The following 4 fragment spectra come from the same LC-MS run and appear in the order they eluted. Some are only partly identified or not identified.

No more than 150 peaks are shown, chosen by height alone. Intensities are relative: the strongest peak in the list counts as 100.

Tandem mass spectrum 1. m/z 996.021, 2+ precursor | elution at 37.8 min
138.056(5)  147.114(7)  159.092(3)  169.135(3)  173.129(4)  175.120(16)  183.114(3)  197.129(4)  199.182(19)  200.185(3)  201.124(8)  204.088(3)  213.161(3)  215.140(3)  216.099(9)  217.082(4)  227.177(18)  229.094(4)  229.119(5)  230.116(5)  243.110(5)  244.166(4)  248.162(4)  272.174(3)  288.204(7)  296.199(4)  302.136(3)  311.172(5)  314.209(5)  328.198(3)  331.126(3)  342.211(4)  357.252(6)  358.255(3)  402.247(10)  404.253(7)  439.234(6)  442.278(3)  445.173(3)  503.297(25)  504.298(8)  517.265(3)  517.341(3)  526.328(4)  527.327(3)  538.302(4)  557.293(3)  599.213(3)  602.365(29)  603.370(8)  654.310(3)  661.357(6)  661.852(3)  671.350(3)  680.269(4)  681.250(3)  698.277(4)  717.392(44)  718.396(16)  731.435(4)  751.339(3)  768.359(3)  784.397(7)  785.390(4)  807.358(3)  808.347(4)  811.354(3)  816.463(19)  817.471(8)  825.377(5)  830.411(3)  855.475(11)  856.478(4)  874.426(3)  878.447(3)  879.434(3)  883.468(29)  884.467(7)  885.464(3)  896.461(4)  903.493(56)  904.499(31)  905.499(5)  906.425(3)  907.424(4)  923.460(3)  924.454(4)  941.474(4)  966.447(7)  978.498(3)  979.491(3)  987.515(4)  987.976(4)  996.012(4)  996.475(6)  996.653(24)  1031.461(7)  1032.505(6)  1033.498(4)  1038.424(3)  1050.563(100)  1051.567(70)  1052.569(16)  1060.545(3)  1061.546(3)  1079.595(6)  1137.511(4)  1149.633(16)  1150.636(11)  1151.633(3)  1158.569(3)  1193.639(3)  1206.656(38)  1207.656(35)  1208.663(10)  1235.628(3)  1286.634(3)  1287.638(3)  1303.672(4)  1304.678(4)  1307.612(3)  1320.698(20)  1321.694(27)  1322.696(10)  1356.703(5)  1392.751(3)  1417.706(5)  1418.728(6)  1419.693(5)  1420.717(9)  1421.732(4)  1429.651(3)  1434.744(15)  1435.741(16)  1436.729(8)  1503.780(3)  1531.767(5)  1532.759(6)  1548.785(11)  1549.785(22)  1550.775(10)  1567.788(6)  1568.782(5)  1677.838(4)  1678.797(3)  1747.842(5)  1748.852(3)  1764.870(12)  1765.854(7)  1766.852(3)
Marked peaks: y9+ (1050.56) | y9+ iso1 (1051.57) | y8+ (903.49) | y6+ (717.39) | y11+ (1206.66) | y11+ iso1 (1207.66) | y8+ iso1 (904.50) | y5+ (602.37) | y12+ iso1 (1321.69) | y4+ (503.30) | y12+ (1320.70) | a2+ (199.18) | y7+ (816.46) | b2+ (227.18) | y13+ iso1 (1435.74) | y6+ iso1 (718.40) | y1+ (175.12) | y9+ iso2 (1052.57) | y10+ (1149.63) | y13+ (1434.74) | y16+ (1764.87) | y10+ iso1 (1150.64) | y3+ (402.25) | y12+ iso2 (1322.70) | y11+ iso2 (1208.66) | int(SQ) (216.10) | y5+ iso1 (603.37) | y4+ iso1 (504.30) | y7+ iso1 (817.47) | int(LS) (201.12) | y2+ (288.20) | y14-H2O+ iso1 (1532.76) | y16-NH3+ (1747.84) | b8-NH3+ (825.38) | y13-NH3+ (1417.71) | b3+ (314.21) | y8+ iso2 (905.50) | y14-H2O+ (1531.77) | parent++ (996.01) | b9-NH3+ (924.45) | y12-NH3+ (1303.67) | int(LS-CO) (173.13) | int(NN) (229.09) | b3-H2O+ (296.20) | y15+ (1677.84) | y12-NH3+ iso1 (1304.68) | b7+ (785.39) | b9+ (941.47) | b7-NH3+ (768.36) | int(LS-H2O) (183.11) | int(SVD) (302.14) | b9-H2O+ (923.46) | b6-NH3+ (654.31) | y15-H2O++ (830.41) | y16-NH3+ iso1 (1748.85) | y16-NH3++ (874.43) | a2+ iso1 (200.19) | int(SQN(+0.98)) (331.13) | b5+ (557.29) | y10+ iso2 (1151.63) | int(SQN(+0.98)N) (445.17)
Possible peptides: {"ILSQN(+0.98)NNGVFSVDVTNLR": "55%", "ILSQ(+0.98)NNNGVFSVDVTNLR": "25%", "ILSQNN(+0.98)NGVFSVDVTNLR": "20%"}
These differ only in where the modification sits.
Taxon: Equus caballus | Measured neutral mass: 1990.027 Da

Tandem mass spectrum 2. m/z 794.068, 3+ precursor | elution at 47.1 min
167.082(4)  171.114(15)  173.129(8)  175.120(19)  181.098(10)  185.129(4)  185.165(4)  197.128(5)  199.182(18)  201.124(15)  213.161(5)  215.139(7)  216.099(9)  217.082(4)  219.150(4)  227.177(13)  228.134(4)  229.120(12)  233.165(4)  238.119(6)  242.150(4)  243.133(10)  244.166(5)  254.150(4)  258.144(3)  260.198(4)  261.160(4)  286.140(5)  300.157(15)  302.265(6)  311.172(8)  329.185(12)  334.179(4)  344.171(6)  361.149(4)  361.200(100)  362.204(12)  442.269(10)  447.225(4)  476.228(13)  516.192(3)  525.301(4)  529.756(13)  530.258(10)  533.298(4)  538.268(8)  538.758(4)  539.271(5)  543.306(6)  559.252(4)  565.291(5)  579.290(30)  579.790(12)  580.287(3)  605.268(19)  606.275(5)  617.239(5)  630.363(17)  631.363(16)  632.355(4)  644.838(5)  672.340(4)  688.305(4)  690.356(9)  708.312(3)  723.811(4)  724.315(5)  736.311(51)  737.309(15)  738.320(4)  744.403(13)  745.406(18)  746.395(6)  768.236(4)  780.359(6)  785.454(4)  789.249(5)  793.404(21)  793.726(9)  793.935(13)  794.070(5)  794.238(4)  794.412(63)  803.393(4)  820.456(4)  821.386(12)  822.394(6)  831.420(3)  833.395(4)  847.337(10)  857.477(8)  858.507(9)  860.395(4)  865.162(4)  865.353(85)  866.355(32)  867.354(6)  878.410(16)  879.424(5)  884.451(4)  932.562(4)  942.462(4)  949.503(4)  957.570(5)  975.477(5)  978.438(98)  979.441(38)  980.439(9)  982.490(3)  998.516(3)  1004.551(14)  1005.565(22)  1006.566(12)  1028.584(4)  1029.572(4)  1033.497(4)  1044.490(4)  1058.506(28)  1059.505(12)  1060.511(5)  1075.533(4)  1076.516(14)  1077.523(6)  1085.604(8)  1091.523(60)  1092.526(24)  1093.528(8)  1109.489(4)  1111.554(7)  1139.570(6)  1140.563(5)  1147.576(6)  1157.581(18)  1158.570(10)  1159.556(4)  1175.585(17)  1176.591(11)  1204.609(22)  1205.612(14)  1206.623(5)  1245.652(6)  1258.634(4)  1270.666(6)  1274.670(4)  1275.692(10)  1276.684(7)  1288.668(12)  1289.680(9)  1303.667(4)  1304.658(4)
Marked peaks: y2+ (361.20) | y7+ (978.44) | y6+ (865.35) | y8+ (1091.52) | y5+ (736.31) | y7+ iso1 (979.44) | y6+ iso1 (866.36) | b10-H2O+ (1058.51) | y8+ iso1 (1092.53) | y9+ (1204.61) | y4+ (605.27) | y1+ (175.12) | int(LL-CO) (199.18) | b11-H2O+ (1157.58) | b11+ (1175.59) | b8+ (878.41) | y5+ iso1 (737.31) | b2+ (201.12) | y9+ iso1 (1205.61) | b10+ (1076.52) | int(LL) (227.18) | y3+ (476.23) | b3+ (329.19) | b12+ (1288.67) | b7+ (821.39) | b10-H2O+ iso1 (1059.51) | y2+ iso1 (362.20) | b11+ iso1 (1176.59) | b4+ (442.27) | y6-H2O+ (847.34) | int(IE) (243.13) | b11-NH3+ (1158.57) | y7+ iso2 (980.44) | b6+ (690.36) | int(SQ) (216.10) | b12+ iso1 (1289.68) | a2+ (173.13) | b3-H2O+ (311.17) | y8+ iso2 (1093.53) | int(LT) (215.14) | y2-NH3+ (344.17) | b12-H2O+ (1270.67) | b7+ iso1 (822.39) | y6+ iso2 (867.35) | b10+ iso1 (1077.52) | b10-H2O+ iso2 (1060.51) | y9+ iso2 (1206.62) | y4+ iso1 (606.28) | int(LT-H2O) (197.13) | b9+ (975.48) | int(VL) (213.16) | int(VL-CO) (185.17) | int(QL) (242.15) | b8-H2O+ (860.40) | y10+ (1303.67) | b5-H2O+ (525.30) | b6-H2O+ (672.34) | b7-H2O+ (803.39)
Possible peptides: {"ISQLTM(+15.99)MGPTVLLIEMEDWR via the M+1 peak": "95%"}
Bonds covered: 17 of 19 | Taxon: Equus caballus | Measured neutral mass: 2379.182 Da (M+1 peak) | Residues the ladder does not order: I1-S2, T5-M6

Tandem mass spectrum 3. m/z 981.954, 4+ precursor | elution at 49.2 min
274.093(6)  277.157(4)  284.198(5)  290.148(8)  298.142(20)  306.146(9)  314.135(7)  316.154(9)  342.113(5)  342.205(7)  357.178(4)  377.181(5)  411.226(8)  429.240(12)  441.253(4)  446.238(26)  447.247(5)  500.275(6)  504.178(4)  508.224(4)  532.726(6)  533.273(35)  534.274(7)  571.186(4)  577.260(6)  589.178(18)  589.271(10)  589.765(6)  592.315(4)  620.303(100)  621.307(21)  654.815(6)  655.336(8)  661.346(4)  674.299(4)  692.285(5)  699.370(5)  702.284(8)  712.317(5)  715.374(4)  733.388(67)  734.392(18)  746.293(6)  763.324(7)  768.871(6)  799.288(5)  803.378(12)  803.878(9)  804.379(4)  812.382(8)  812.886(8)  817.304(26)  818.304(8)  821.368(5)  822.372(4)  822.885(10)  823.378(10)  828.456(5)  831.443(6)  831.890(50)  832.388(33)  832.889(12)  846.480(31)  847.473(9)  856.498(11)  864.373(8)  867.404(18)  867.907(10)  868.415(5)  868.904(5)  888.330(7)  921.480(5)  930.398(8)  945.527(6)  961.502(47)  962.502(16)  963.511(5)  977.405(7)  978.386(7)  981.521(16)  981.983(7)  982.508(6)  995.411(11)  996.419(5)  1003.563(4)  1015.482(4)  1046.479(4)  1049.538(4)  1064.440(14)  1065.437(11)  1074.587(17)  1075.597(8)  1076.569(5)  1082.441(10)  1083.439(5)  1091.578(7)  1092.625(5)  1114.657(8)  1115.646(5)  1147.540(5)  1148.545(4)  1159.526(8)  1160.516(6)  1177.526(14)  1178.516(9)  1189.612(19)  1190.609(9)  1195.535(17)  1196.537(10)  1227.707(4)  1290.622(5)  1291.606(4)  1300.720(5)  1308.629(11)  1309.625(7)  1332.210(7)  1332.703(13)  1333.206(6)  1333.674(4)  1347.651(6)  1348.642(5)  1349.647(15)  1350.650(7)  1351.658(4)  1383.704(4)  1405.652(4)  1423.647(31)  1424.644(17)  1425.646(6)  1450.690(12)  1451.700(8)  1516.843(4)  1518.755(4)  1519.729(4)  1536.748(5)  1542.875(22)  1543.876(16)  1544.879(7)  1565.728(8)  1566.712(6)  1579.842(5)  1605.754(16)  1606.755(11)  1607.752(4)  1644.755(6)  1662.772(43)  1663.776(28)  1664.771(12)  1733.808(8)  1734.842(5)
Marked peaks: y6+ (620.30) | y7+ (733.39) | y15++ (831.89) | y9+ (961.50) | y15+ (1662.77) | y5+ (533.27) | y15++ iso1 (832.39) | b13+ (1423.65) | y8+ (846.48) | y15+ iso1 (1663.78) | y4+ (446.24) | y6+ iso1 (621.31) | int(DIS-H2O) (298.14) | y11+ (1189.61) | y16++ (867.40) | y7+ iso1 (734.39) | b11+ (1195.54) | b13+ iso1 (1424.64) | y10+ (1074.59) | y9+ iso1 (962.50) | b15-H2O+ (1605.75) | y12+ (1349.65) | b10-H2O+ (1064.44) | b11-H2O+ (1177.53) | y13+ (1450.69) | y15+ iso2 (1664.77) | y15++ iso2 (832.89) | int(SILD) (429.24) | b12+ (1308.63) | b15-H2O+ iso1 (1606.76) | b10-H2O+ iso1 (1065.44) | b9+ (995.41) | y15-H2O++ (822.89) | y16++ iso1 (867.91) | b10+ (1082.44) | b11+ iso1 (1196.54) | y11+ iso1 (1190.61) | int(TGF) (306.15) | int(DIS) (316.15) | y13+ iso1 (1451.70) | y2+ (290.15) | y10+ iso1 (1075.60) | y14+ (1565.73) | y16+ (1733.81) | b8+ (864.37) | int(PDTC(+57.02)DL) (702.28) | b9-NH3+ (978.39) | int(ILD) (342.21) | y5+ iso1 (534.27) | b9-H2O+ (977.41) | y12+ iso1 (1350.65) | int(PDT) (314.14) | b7+ (763.32) | b12+ iso1 (1309.63) | b7-NH3+ (746.29) | b5+ (577.26) | b13+ iso2 (1425.65) | y15-H2O+ (1644.76) | y16++ iso2 (868.42) | b10+ iso1 (1083.44) | int(TGFA) (377.18) | b12-H2O+ (1290.62) | b14+ (1536.75) | b9+ iso1 (996.42) | b6+ (692.29) | y8-H2O+ (828.46) | y9+ iso2 (963.51) | b2+ (277.16) | b13-H2O+ (1405.65) | b12-NH3+ (1291.61) | int(C(+57.02)DLD) (504.18) | b15-H2O+ iso2 (1607.75) | y7-H2O+ (715.37) | y12+ iso2 (1351.66) | b14-NH3+ (1519.73)
Possible peptides: {"YLGNEDATMSILDISMMTGFAPDTC(+57.02)DLDLLSSGVDR via the M+1 peak": "99%"}
Bonds covered: 25 of 35 | Taxon: Equus caballus | Measured neutral mass: 3923.787 Da (M+1 peak) | Residues the ladder does not order: Y1-L2, G3-E5, S15-F20, G33-V34, D35-R36

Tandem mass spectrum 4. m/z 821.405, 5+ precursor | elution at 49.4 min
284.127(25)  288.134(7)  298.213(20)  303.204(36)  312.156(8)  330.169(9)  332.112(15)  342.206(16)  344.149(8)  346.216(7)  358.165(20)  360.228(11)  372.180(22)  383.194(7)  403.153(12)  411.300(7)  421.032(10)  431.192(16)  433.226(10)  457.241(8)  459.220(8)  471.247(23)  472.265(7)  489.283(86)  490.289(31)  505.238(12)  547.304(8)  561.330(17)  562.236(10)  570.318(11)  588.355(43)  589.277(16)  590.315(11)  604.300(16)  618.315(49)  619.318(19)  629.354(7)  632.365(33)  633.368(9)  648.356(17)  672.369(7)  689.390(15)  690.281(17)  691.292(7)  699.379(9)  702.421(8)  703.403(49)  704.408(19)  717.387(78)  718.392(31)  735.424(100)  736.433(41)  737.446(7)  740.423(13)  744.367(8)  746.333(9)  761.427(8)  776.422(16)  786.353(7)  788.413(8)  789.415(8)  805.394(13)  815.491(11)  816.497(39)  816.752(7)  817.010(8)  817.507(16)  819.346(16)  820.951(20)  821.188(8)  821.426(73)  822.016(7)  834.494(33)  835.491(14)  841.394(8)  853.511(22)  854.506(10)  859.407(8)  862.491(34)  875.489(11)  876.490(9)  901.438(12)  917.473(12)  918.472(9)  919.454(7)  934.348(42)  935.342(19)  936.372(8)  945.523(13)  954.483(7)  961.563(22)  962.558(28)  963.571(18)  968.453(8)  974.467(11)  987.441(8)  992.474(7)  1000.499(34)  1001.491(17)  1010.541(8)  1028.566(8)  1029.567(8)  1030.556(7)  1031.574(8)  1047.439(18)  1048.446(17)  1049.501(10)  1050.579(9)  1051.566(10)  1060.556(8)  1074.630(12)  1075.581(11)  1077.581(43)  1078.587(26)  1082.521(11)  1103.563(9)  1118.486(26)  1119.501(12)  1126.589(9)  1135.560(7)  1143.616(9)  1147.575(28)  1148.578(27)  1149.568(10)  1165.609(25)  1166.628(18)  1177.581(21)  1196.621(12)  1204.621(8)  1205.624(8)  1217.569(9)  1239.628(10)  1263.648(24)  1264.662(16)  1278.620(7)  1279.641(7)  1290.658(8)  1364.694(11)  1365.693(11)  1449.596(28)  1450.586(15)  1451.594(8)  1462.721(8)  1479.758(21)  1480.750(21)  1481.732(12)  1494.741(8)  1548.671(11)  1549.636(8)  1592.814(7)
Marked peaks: y6+ (735.42) | y4+ (489.28) | b6+ (717.39) | b5+ (618.32) | y9+ (1077.58) | y5+ (588.36) | y6+ iso1 (736.43) | y3+ (303.20) | b9+ (1000.50) | y7+ (834.49) | y4+ iso1 (490.29) | b6+ iso1 (718.39) | y8+ (962.56) | b10+ (1147.58) | b10+ iso1 (1148.58) | y9+ iso1 (1078.59) | int(PGE) (284.13) | y10+ (1263.65) | int(VIEE) (471.25) | int(IEE) (372.18) | y12+ iso1 (1480.75) | y12+ (1479.76) | int(EEV) (358.17) | b5+ iso1 (619.32) | y10+ iso1 (1264.66) | int(VIE) (342.21) | int(PGEF) (431.19) | int(TDD) (332.11) | a6+ (689.39) | y7+ iso1 (835.49) | y8-NH3+ (945.52) | y11+ (1364.69) | b3+ (360.23) | y11+ iso1 (1365.69) | int(FVW) (433.23) | int(PGEFM) (562.24) | int(LDT) (330.17) | b6-H2O+ (699.38) | int(LDT-H2O) (312.16) | y12-NH3+ (1462.72) | y9-NH3+ (1060.56) | y13-NH3++ (788.41) | int(EVPG) (383.19) | b11+ (1278.62) | y4-NH3+ (472.27) | int(VFV) (346.22) | y13+ (1592.81)
Possible peptides: {"FVIEEVPGEFMQEDLATDDVMLLDTWDQVFVWVGK via the M+2 peak": "90%"}
Bonds covered: 17 of 34 | Measured neutral mass: 4101.989 Da (M+2 peak) | Residues the ladder does not order: F1-I3, P7-E9, Q12-L22, V33-K35

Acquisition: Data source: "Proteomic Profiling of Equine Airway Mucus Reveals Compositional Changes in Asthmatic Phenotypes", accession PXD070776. Taxon: Equus caballus. Sample conditions: material: airway mucus from bronchoalveolar lavage fluid; extract: Alcian Blue precipitated mucus pellet, FASP tryptic digest. Enzyme: trypsin. Fragmentation was carried out by HCD, with Q Exactive HF as the instrument.